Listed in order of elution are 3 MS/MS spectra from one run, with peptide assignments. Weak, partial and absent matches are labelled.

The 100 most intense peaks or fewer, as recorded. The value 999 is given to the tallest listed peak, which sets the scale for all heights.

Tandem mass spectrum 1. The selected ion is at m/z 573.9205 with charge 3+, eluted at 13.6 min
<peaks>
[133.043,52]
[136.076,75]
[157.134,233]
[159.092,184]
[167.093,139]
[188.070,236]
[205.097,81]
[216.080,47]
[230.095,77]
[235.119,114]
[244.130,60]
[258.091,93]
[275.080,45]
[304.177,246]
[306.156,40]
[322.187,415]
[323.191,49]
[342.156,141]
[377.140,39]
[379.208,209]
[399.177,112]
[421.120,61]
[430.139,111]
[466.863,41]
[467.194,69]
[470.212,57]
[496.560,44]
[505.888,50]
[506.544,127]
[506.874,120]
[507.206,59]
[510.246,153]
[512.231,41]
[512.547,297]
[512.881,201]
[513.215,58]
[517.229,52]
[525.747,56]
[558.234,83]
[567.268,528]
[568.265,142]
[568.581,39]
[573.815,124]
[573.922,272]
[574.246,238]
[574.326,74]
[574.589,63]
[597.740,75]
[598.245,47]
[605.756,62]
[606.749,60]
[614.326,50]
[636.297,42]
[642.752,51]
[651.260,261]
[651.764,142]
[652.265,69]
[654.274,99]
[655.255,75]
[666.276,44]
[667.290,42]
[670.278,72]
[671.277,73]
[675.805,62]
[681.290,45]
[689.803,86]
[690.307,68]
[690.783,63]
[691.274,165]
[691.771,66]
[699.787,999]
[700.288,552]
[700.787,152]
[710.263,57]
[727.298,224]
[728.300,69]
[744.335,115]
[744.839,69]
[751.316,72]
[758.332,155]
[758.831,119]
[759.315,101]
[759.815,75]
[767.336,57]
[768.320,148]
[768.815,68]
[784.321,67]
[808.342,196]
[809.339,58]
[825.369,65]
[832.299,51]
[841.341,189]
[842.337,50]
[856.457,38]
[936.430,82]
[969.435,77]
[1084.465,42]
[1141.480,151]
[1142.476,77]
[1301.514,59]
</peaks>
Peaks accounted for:
y(1) +W 205.097
y(2) +H 342.156
y(4) +PA 510.246
y(5) +C[Carbamidomethyl] 670.278
y(6) +N 784.321
y(7) +K[Carbamidomethyl] 969.435
y(8) +D 1084.465
y(9) +G 1141.480
y(10) +C[Carbamidomethyl] 1301.514
y(10)^2+ 651.260
y(11)^2+ +P 699.787
y(11)^3+ 466.863
y(12)^2+ +H 768.320
y(12)^3+ 512.547
b(3) +AIH 322.187
b(6) +PC[Carbamidomethyl]G 636.297
b(7) +D 751.316
b(8) +K[Carbamidomethyl] 936.430
b(9)^2+ +N 525.747
b(10)^2+ +C[Carbamidomethyl] 605.756
b(11)^2+ +P 654.274
b(12)^2+ +A 689.803
b(13)^2+ +H 758.332
y(10)-NH3^2+ 642.752
y(11)-H2O^2+ 690.783
y(11)-NH3^2+ 691.274
y(12)-H2O^2+ 759.315
b(3)-H2O 304.177
b(9)-NH3^2+ 517.229
b(12)-NH3^2+ 681.290
a(2) 157.134
precursor^3+ 573.922
int(PC[Carbamidomethyl]-CO) 230.095
int(HP) 235.119
int(PC[Carbamidomethyl]) 258.091
int(NC[Carbamidomethyl]) 275.080
int(PAH) 306.156
int(PC[Carbamidomethyl]GD) 430.139
imm(C(cam)) 133.043
imm(W) 159.092
b(3) isotope 323.191
y(11)^3+ isotope 467.194
y(12)^3+ isotope 512.881
y(12)^3+ 2nd isotope 513.215
y(10)^2+ isotope 651.764
y(10)^2+ 2nd isotope 652.265
b(12)^2+ isotope 690.307
y(11)-NH3^2+ isotope 691.771
y(11)^2+ isotope 700.288
y(11)^2+ 2nd isotope 700.787
b(13)^2+ isotope 758.831
y(12)-H2O^2+ isotope 759.815
y(12)^2+ isotope 768.815
y(9) isotope 1142.476
Interpretation: AIHPC[Carbamidomethyl]GDK[Carbamidomethyl]NC[Carbamidomethyl]PAHW [outside chance] or AIHPC[Carbamidomethyl]GDKNC[Carbamidomethyl]PAH[Carbamidomethyl]W [outside chance]
The site of the modification is ambiguous.

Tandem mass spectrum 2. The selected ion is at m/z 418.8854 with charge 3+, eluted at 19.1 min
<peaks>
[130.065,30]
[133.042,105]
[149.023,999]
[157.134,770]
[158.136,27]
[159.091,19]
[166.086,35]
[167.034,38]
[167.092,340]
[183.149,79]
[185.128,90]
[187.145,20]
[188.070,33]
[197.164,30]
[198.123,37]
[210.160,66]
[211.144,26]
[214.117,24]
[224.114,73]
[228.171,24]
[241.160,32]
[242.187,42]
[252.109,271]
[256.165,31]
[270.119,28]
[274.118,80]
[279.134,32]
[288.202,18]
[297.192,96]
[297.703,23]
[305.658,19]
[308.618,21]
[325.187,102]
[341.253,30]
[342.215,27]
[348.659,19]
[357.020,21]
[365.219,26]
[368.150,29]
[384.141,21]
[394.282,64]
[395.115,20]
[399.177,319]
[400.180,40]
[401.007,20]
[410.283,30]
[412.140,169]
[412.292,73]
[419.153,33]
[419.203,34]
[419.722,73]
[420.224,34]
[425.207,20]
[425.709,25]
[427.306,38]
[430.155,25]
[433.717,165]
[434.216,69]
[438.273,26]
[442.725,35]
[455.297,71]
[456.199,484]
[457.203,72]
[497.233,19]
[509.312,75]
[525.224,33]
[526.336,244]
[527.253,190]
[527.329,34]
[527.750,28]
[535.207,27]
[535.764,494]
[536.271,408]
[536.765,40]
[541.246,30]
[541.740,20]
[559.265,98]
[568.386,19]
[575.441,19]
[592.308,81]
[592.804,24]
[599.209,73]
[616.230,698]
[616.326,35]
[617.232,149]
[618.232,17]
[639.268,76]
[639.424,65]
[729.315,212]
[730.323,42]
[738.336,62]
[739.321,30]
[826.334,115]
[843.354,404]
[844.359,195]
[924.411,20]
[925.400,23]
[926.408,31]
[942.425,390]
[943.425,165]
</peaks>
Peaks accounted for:
y(2) +H[Carbamidomethyl]W 399.177
y(3) +G 456.199
y(4) +C[Carbamidomethyl] 616.230
y(4)^2+ 308.618
y(5) +L 729.315
y(6) +N 843.354
y(7) +V 942.425
y(8)^2+ +K 535.764
y(9)^2+ +I 592.308
b(2) +AI 185.128
b(4) +KV 412.292
b(5) +N 526.336
b(6) +L 639.424
y(6)-NH3 826.334
y(7)-NH3 925.400
y(8)-NH3^2+ 527.253
b(4)-H2O 394.282
b(5)-NH3 509.312
a(2) 157.134
int(VN) 214.117
int(GH[Carbamidomethyl]-CO) 224.114
int(KV) 228.171
int(IK) 242.187
int(GH[Carbamidomethyl]) 252.109
int(IKV) 341.253
int(KVN) 342.215
int(C[Carbamidomethyl]GH[Carbamidomethyl]) 412.140
int(IKVN) 455.297
int(LC[Carbamidomethyl]GH[Carbamidomethyl]) 525.224
imm(C(cam)) 133.042
imm(W) 159.091
a(2) isotope 158.136
y(2) isotope 400.180
y(3) isotope 457.203
y(8)-NH3^2+ isotope 527.750
y(8)^2+ isotope 536.271
y(9)^2+ isotope 592.804
y(4) isotope 617.232
y(4) 2nd isotope 618.232
y(5) isotope 730.323
y(6) isotope 844.359
y(7) isotope 943.425
Interpretation: AIKVNLC[Carbamidomethyl]GH[Carbamidomethyl]W [favoured]

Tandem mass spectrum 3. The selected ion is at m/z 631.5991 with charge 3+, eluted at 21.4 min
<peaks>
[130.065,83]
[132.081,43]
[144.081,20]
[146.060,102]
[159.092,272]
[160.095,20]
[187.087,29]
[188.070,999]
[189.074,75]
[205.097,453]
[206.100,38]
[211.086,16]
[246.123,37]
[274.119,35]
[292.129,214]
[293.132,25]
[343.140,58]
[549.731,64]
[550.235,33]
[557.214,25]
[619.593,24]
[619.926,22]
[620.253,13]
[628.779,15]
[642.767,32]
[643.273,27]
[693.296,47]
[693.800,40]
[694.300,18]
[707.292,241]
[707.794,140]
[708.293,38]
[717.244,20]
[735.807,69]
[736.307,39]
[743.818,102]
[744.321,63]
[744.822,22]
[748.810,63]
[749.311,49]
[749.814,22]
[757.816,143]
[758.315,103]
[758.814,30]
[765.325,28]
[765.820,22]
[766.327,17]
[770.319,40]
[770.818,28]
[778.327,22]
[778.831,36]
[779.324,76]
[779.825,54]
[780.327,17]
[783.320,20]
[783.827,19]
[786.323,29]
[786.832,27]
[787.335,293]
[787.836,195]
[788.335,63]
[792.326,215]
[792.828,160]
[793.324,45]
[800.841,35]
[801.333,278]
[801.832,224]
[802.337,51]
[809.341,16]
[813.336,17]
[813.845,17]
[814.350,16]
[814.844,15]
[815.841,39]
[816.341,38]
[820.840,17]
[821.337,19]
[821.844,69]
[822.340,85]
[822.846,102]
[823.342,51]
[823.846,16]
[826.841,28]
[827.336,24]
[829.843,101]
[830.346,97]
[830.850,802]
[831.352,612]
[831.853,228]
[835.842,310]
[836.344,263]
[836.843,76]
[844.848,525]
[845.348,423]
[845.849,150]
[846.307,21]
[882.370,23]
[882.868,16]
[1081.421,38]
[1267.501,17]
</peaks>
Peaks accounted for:
y(1) +W 205.097
y(2) +S 292.129
b(5) 557.214
b(6) +C[Carbamidomethyl] 717.244
b(9)^2+ +QPR 549.731
b(10)^2+ +W 642.767
b(11)^2+ +E 707.292
b(12)^2+ +T 757.816
b(13)^2+ +S 801.333
b(14)^2+ +S 844.848
y(1)-H2O 187.087
y(2)-H2O 274.119
b(9)-NH3 1081.421
b(10)-NH3 1267.501
b(12)-H2O^2+ 748.810
b(13)-H2O^2+ 792.326
b(14)-H2O^2+ 835.842
imm(W) 159.092
imm(W) isotope 160.095
y(1) isotope 206.100
y(2) isotope 293.132
b(9)^2+ isotope 550.235
b(10)^2+ isotope 643.273
b(11)^2+ isotope 707.794
b(11)^2+ 2nd isotope 708.293
b(12)-H2O^2+ isotope 749.311
b(12)-H2O^2+ 2nd isotope 749.814
b(12)^2+ isotope 758.315
b(12)^2+ 2nd isotope 758.814
b(13)-H2O^2+ isotope 792.828
b(13)-H2O^2+ 2nd isotope 793.324
b(13)^2+ isotope 801.832
b(13)^2+ 2nd isotope 802.337
b(14)-H2O^2+ isotope 836.344
b(14)-H2O^2+ 2nd isotope 836.843
b(14)^2+ isotope 845.348
b(14)^2+ 2nd isotope 845.849
Interpretation: C[Pyro-carbamidomethyl]AGREC[Carbamidomethyl]QPRWETSSW [favoured]

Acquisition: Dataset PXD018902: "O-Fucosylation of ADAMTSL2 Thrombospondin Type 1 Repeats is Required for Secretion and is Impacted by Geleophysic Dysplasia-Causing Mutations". Species: Mus musculus. The study maps glycan modifications on the thrombospondin type 1 repeats of ADAMTSL2, including O-fucosylation, glucose-fucose elongation, C-mannosylation and N-glycosylation. Recombinant mouse ADAMTSL2 (wild type or the geleophysic dysplasia mutant S641L) was expressed in HEK293T cells, purified and digested with trypsin or chymotrypsin for glycopeptide mass spectrometry. Conditions of this sample: strain: HEK293T (expression host); material: purified recombinant ADAMTSL2-Myc-6xHis protein. Digested with chymotrypsin. How were the spectra acquired? On Q Exactive, using HCD.